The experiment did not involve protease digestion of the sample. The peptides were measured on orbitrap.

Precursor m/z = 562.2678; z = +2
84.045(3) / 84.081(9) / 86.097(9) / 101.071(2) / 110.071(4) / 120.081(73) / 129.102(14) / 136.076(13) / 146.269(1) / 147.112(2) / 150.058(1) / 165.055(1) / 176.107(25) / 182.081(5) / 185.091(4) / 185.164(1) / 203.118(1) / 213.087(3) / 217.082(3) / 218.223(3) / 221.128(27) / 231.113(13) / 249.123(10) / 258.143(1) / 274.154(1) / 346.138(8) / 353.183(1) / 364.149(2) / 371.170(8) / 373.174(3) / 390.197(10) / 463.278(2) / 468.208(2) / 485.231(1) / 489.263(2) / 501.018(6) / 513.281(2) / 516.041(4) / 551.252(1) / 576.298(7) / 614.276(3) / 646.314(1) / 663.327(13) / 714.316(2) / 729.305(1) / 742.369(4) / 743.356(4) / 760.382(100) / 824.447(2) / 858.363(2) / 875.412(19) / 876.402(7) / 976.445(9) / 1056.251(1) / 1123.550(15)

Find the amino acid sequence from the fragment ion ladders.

For the precursor at m/z 562.2678 in charge state 2+, the neutral mass is 1122.521 Da.

With water plus a proton (19.018) as the starting point, the y ladder from the C-terminus reads:
y1 147.112: +128.094 = K
y3 390.197: +243.085 = a gap that may be D + Q, or E + N, or G + W (this step gives no order)
y4 489.263: +99.066 = V
y5 576.298: +87.035 = S
y6 663.327: +87.029 = S
y7 760.382: +97.055 = P
y8 875.412: +115.030 = D
y9 976.445: +101.033 = T
From the last y ion up to MH+: 147.08 = F

Start at 1.007 (a proton) and follow the b series from the N-terminus:
b2 249.123: +248.116 = a gap that may be F + T (this step gives no order)
b3 364.149: +115.026 = D

Combined: FTDPSSV<243.085>K. These steps give only the mass of each gap.

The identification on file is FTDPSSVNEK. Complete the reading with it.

Gap 243.085 -> NE (243.086)
Total: 1122.519 Da calculated, 1122.521 Da from the precursor.

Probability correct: 0.99
Fragment annotation: 147.112: y1; 390.197: y3; 489.263: y4; 576.298: y5; 663.327: y6; 760.382: y7; 875.412: y8; 976.445: y9; 249.123: b2; 364.149: b3; 129.102: y1-H2O; 258.143: y2-H2O; 373.174: y3-NH3; 742.369: y7-H2O; 743.356: y7-NH3; 231.113: b2-H2O; 346.138: b3-H2O; 221.128: a2; 185.091: internal PS; 213.087: internal DP; 217.082: internal TD; 485.231: internal PSSVN; 614.276: internal PSSVNE; 84.045: imm. E-H2O; 84.081: imm. K-NH3; 120.081: imm. F